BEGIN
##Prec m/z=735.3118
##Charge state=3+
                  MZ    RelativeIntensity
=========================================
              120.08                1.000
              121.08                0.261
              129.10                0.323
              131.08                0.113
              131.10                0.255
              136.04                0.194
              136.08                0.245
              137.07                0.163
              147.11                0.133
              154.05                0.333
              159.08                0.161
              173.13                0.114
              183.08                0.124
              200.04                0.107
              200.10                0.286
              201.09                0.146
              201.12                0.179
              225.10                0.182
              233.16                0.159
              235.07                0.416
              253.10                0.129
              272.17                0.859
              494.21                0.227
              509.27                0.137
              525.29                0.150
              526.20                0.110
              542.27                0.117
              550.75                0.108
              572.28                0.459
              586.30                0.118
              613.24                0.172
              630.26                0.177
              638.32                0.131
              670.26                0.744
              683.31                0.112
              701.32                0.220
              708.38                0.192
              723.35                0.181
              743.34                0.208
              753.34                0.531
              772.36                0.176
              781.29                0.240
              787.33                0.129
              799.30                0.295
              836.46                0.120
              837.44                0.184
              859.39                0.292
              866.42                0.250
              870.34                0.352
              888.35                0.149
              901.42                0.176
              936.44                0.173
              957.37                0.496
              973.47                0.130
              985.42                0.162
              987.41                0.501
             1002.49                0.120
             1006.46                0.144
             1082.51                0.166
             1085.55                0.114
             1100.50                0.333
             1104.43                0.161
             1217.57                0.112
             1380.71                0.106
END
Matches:
1) SM(ox)PPSNLEDLFSAEGSSS(ph)PR: good
2) SM(ox)PPSNLEDLFSAEGSS(ph)SPR: speculative
Molecular formula: C88H139N24O38PS; Intensity explained: 56%; Protein match: Zinc finger CCCH domain-containing protein 30 (At2g41900, P93755); Observed mass: 2202.914 Da; Residues whose order the peaks leave open: S1-M2, P3-N6, E8-D9, S17-S18, P19-R20
Identified fragments under the best match: 120.08 (imm. F), 131.08 (SA-CO internal), 159.08 (SA internal), 183.08 (AE-H2O internal), 201.09 (AE internal), 235.07 (b2), 272.17 (y2), 509.27 (PPSNL internal), 526.20 (y4), 572.28 (y6-H3PO4), 613.24 (y5), 630.26 (b6), 638.32 (PPSNLE internal), 670.26 (y6), 701.32 (y7-H3PO4), 743.34 (b7), 772.36 (y8-H3PO4), 781.29 (y7-H2O), 799.30 (y7), 859.39 (y9-H3PO4), 870.34 (y8), 936.44 (y18-H3PO4(2+)), 957.37 (y9), 985.42 (y18(2+)), 987.41 (b9), 1006.46 (y10-H3PO4), 1100.50 (b10), 1104.43 (y10)

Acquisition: This one is from Arabidopsis thaliana. Sample conditions: material: aerial parts; treatment: wind 4 m/s for 5 min; genotype: MKK2-TurboID transgenic. Analysis was carried out on Orbitrap Fusion Lumos.